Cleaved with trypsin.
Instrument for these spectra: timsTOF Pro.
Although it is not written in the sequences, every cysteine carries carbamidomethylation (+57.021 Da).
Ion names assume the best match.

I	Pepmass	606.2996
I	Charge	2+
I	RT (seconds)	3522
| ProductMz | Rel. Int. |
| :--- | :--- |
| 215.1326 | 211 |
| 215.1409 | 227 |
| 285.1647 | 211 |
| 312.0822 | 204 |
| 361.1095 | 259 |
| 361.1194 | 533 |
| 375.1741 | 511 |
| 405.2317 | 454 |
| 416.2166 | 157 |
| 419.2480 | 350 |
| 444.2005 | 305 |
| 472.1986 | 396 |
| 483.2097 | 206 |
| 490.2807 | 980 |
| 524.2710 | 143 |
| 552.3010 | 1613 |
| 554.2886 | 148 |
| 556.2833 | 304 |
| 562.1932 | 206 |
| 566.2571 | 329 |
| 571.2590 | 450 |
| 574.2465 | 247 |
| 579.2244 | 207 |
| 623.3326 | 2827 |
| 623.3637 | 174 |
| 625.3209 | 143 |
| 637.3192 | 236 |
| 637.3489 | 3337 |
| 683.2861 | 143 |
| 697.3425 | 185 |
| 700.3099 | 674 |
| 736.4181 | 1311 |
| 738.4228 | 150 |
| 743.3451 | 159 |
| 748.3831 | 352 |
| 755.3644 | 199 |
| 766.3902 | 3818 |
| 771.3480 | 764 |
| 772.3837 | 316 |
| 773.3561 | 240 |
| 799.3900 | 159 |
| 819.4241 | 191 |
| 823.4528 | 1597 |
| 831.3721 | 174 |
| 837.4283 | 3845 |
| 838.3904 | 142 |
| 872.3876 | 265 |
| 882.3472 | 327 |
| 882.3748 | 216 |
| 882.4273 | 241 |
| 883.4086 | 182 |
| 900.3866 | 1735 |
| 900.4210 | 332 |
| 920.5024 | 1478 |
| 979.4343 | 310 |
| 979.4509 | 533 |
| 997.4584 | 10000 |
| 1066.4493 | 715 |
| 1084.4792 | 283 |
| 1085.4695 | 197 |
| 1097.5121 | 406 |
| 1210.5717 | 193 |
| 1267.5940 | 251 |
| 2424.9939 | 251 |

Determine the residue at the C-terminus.
Arginine, i.e. R.

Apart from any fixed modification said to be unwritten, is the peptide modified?
No, there is none to report.

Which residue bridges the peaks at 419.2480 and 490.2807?
Observed difference: 71.0327. Matching residue: alanine (A). Residue mass: 71.0371.

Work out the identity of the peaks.
y3	419.25
y4	490.28
y5	637.35
y6	766.39
y7	837.43
y8	997.46
b2	215.14
b3	375.17
y6-H2O	748.38
y7-H2O	819.42
y8-H2O	979.45
int(CAE)	361.12

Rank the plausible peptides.
TICAEFAMLR
Assignment confidence: 99%
Other possibilities: -

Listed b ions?
b2 and b3.

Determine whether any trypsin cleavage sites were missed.
No site was missed.

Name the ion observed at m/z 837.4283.
m/z 837.4283 = y7; the last 7 residues (AEFAMLR), charge 1+.